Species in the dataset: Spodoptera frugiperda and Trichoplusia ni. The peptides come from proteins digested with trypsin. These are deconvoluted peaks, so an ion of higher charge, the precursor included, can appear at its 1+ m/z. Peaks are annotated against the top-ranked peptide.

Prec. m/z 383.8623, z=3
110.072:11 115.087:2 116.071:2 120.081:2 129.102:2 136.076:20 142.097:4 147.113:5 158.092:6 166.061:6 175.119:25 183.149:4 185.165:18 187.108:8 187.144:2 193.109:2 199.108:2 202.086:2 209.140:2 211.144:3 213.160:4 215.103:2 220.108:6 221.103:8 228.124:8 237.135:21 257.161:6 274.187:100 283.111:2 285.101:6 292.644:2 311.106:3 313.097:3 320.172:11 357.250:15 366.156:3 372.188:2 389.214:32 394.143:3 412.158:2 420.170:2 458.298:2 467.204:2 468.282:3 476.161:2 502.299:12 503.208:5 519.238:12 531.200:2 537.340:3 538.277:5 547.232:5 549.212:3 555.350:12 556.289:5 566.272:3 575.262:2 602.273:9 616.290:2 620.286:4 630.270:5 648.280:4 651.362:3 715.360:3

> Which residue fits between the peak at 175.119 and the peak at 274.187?
It works out to 99.068, which fits valine (V) (residue mass 99.068).

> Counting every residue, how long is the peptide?
It contains 9 residues.

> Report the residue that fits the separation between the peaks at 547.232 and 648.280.
A gap of 101.048 fits threonine (T), residue mass 101.048.

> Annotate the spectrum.
y1	175.119
y2	274.187
y3	389.214
y4	502.299
b2	237.135
b4	547.232
b5	648.280
y1-NH3	158.092
y2-NH3	257.161
y3-NH3	372.188
b3-CH4SO	320.172
b3-H2O	366.156
b5-H2O	630.270
a2	209.140
a4	519.238
a5	620.286
int DV-CO	187.108
int DV	215.103
int M(ox)Y-CO	283.111
int HM(ox)	285.101
int M(ox)Y	311.106
int HM(ox)YT	549.212
H immonium	110.072
Y immonium	136.076

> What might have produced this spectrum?
VHM(ox)YTLDVR
Confidence: near certain

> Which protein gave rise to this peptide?
Actin-interacting protein 1 (LOC118277804, A0A9R0EYT5, Spodoptera frugiperda), residues 469 to 477 (other genes whose proteins hold it: 1).